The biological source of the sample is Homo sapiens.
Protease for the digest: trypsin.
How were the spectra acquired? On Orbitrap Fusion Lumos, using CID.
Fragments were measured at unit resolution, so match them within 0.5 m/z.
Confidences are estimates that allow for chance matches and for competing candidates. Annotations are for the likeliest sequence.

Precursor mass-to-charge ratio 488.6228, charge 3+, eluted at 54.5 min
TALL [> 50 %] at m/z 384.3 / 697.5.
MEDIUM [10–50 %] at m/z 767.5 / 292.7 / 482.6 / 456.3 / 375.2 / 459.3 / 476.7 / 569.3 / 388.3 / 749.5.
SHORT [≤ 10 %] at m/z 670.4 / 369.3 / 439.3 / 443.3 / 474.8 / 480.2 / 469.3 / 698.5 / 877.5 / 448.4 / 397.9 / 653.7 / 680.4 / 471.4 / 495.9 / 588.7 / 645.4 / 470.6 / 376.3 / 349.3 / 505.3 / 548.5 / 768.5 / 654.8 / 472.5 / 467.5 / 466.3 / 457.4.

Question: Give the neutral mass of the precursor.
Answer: The calculation (m/z − 1.00728) × 3 returns 1462.847 Da.

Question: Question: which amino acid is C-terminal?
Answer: R, that is, arginine.

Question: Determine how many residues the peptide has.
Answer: Residue count: 12.

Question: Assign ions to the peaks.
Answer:
y_3+ +GHR 369.3
y_4+ +S 456.3
y_5+ +I 569.3
y_6+ +T 670.4
y_7+ +P 767.5
y_7++ 384.3
b_2+ +(tmt)-GT 388.3
b_4++ +VP 292.7
b_5+ +L 697.5
b_6++ +P 397.9
b_7++ +T 448.4
b_9++ +IS 548.5
b_11++ +GH 645.4
y_7-H2O+ 749.5
y_7-H2O++ 375.2
b_3-H2O+ 469.3
b_8-H2O++ 495.9
a_3+ 459.3
y_4-NH3+ or b_7-H2O++ 439.3
precursor-H2O+++ 482.6
y_4+ iso1 457.4
b_5+ iso1 698.5
y_7+ iso1 768.5

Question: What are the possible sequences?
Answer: (tmt)-GTVPLPTISGHR
Estimated probability: 99%